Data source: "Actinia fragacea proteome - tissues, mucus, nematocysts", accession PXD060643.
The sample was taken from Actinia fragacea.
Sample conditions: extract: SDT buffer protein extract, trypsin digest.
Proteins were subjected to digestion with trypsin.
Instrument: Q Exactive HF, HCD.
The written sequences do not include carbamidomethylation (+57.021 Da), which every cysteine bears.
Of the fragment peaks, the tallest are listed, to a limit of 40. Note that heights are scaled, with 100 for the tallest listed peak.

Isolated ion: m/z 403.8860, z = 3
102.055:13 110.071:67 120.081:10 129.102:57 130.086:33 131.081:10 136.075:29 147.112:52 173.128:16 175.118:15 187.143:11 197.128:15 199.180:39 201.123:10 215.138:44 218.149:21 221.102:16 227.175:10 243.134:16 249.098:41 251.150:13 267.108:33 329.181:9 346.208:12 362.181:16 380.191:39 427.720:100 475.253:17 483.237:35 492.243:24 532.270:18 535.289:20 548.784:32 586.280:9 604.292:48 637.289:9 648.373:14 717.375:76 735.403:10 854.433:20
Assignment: LLEHLEEQAK - 99%
Modified residues: none; Monoisotopic mass: 1208.6401 Da; Mass error: -3.2 ppm; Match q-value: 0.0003; Protein: Tropomodulin-1-like (LOC116299878, A0A6P8IEN3)
Assigned peaks: 102.055 -> imm E, 110.071 -> imm H, 129.102 -> y1-H2O, 130.086 -> y1-NH3, 147.112 -> y1, 199.180 -> a2, 201.123 -> y2-NH3, 215.138 -> internal LE-CO, 218.149 -> y2, 227.175 -> b2, 243.134 -> internal LE, 249.098 -> internal EH-H2O, 251.150 -> internal HL, 267.108 -> internal EH, 329.181 -> y3-NH3, 346.208 -> y3, 362.181 -> internal LEH-H2O, 380.191 -> internal LEH, 427.720 -> y7++, 475.253 -> y4, 483.237 -> y8-H2O++, 492.243 -> y8++, 532.270 -> b9++, 548.784 -> y9++, 586.280 -> y5-H2O, 604.292 -> y5, 717.375 -> y6, 735.403 -> b6, 854.433 -> y7